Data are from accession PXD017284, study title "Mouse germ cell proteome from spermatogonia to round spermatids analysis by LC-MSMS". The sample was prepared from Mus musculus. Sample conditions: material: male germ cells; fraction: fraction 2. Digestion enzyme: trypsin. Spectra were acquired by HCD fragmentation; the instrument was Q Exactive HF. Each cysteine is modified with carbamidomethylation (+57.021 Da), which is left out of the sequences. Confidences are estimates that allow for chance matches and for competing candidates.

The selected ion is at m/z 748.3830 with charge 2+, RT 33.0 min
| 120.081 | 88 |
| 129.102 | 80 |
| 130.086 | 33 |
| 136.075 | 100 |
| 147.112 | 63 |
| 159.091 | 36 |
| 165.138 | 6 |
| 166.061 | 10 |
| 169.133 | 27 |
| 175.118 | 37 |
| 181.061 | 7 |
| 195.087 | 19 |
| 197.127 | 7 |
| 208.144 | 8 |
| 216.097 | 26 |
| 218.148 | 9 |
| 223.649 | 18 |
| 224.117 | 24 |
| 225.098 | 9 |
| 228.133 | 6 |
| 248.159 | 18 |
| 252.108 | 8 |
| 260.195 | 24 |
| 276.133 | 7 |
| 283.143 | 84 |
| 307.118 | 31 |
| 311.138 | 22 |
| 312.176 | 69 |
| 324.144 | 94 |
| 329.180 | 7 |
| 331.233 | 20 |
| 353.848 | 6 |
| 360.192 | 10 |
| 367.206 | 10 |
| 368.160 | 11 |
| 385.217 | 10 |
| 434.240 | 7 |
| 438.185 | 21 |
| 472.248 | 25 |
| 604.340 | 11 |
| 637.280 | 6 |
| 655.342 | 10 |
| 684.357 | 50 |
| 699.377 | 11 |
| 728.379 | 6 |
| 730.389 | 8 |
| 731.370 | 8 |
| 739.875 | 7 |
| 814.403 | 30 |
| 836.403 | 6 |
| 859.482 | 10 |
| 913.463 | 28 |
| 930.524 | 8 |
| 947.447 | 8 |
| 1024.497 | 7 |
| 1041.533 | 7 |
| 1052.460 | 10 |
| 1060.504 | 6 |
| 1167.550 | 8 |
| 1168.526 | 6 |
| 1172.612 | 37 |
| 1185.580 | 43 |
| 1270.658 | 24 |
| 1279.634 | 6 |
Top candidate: WHNQATGEQIAIK [99%]
Modifications: none
Error: -4.3 ppm
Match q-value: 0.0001
Protein match: Inhibitor of nuclear factor kappa-B kinase subunit beta (Ikbkb, O88351)
Protein positions: 32-44
Organism: Mus musculus
Neutral mass: 1494.751 Da
Stretches of unproven order: T6-Q9
Interpreted peaks:
  147.11 y1
  260.20 y2
  331.23 y3
  859.48 y8
  930.52 y9
  1172.61 y11
  655.34 y12²⁺
  324.14 b2
  438.19 b3
  637.28 b5
  1052.46 b9
  129.10 y1-H2O
  130.09 y1-NH3
  739.88 precursor-NH3²⁺
  159.09 imm. W